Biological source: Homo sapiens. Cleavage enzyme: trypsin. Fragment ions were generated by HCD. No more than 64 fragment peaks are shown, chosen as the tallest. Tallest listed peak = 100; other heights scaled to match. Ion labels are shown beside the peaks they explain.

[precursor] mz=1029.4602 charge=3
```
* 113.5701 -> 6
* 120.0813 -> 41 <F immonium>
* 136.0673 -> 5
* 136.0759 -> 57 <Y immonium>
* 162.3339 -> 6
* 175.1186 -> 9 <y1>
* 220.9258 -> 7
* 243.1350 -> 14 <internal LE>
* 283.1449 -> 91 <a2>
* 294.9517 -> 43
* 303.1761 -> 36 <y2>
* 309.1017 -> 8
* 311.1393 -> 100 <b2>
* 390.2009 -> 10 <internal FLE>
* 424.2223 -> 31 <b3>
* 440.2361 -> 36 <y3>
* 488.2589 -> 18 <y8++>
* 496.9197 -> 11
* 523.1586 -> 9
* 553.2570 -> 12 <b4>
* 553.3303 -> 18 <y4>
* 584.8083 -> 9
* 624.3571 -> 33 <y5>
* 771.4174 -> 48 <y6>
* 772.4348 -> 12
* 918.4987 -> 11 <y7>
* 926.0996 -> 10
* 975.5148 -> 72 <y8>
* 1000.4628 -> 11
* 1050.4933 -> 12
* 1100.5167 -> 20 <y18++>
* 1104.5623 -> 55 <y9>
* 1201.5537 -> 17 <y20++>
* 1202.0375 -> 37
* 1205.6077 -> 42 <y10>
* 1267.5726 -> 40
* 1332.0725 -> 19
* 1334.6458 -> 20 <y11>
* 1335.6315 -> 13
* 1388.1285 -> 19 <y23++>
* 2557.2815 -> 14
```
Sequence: YFLEMSDTKDMNEFETEGFFALHQR picked at isotope +1 [probable, 85%]
Formula: C138H197N33O44S2; Calculated monoisotopic mass: 3084.3634 Da; Matched intensity: 75%; From protein: Protein kinase C theta type (PRKCQ, Q04759); Residues: 121-145; Organism: Homo sapiens; Neutral mass: 3085.359 Da (M+1 peak)